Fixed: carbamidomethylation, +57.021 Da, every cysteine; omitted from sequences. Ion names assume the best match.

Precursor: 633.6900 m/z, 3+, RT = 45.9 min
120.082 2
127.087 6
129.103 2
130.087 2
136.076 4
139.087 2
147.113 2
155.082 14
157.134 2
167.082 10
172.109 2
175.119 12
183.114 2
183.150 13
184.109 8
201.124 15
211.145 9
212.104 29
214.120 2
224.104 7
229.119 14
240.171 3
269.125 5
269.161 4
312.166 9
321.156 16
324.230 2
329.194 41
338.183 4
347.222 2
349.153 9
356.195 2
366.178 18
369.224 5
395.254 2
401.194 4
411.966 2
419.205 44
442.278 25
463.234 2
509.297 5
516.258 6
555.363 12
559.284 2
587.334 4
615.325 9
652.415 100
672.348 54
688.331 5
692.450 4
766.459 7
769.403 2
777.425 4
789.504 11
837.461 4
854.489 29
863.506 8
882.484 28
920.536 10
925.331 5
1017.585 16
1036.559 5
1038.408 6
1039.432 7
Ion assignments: 120.082: immonium F; 127.087: GP-CO internal; 155.082: GP internal; 175.119: y1; 183.150: PL-CO internal; 184.109: PN-CO internal; 211.145: PL internal; 212.104: PN internal; 269.125: GPN internal; 312.166: y3-NH3; 324.230: PIL internal; 329.194: y3; 366.178: PGPN internal; 401.194: b3-H2O; 419.205: b3; 442.278: y4; 463.234: PGPNP internal; 509.297: y10^2+; 516.258: b4; 555.363: y5; 587.334: a5; 615.325: b5; 652.415: y6; 672.348: b6; 766.459: y7; 769.403: b7; 777.425: b15-NH3^2+; 854.489: a8; 863.506: y8; 882.484: b8; 920.536: y9; 1017.585: y10; 1036.559: b10
What it could be:
1) RFDPVGPLPGPNPILPGR (very high)
Modifications: none; Calculated monoisotopic mass: 1898.0527 Da; Error: -2.4 ppm; Matched intensity: 78%; Protein: F-box only protein 7 (FBXO7, Q9Y3I1); Position in protein: 481-498; Protein's organism: Homo sapiens; Observed mass: 1898.048 Da

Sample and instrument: This one is from Homo sapiens. The method of fragmentation was HCD.